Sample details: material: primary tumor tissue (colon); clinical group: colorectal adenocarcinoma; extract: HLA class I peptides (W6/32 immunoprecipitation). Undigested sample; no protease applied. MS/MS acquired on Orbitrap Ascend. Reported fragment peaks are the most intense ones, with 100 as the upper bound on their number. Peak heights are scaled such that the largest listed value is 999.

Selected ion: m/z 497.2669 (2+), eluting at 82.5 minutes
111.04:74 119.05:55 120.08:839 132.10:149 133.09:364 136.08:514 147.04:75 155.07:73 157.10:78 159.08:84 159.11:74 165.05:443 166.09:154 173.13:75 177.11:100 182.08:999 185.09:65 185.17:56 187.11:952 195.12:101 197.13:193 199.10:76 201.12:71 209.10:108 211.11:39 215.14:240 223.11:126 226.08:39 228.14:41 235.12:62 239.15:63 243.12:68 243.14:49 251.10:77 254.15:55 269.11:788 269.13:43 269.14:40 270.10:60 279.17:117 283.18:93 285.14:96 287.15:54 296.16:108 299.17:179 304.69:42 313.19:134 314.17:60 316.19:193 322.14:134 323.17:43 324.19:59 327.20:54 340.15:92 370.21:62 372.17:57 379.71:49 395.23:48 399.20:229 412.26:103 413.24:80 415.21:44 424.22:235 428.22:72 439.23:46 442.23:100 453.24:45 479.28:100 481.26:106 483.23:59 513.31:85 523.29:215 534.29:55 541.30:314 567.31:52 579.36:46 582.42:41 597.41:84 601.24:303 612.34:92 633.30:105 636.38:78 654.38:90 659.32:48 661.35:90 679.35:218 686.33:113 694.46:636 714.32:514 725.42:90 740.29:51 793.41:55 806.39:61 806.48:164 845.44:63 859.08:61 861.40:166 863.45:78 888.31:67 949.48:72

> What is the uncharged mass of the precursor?
M = (m/z − 1.00728) × 2 = 992.519 Da.

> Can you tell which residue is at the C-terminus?
Tyrosine, written Y.

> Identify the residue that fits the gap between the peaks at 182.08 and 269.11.
The gap is 87.03, which matches serine (S), residue mass 87.03.

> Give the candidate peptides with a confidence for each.
EIAQVIASY (confidence 0.99)

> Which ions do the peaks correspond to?
136.08  imm. Y
182.08  y(1)
215.14  a(2)
243.14  b(2)
251.10  y(2)-H2O
269.11  y(2)
296.16  b(3)-H2O
299.17  int(AQV)
313.19  int(IAQ)
314.17  b(3)
322.14  y(3)-H2O
340.15  y(3)
412.26  int(IAQV)
424.22  b(4)-H2O
442.23  b(4)
453.24  y(4)
513.31  a(5)
523.29  b(5)-H2O
534.29  y(5)-H2O
541.30  b(5)
636.38  b(6)-H2O
654.38  b(6)
725.42  b(7)

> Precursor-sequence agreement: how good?
m/z (calc) = 497.2662; error = +1.4 ppm.

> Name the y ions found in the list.
y1, y2, y3 and y4.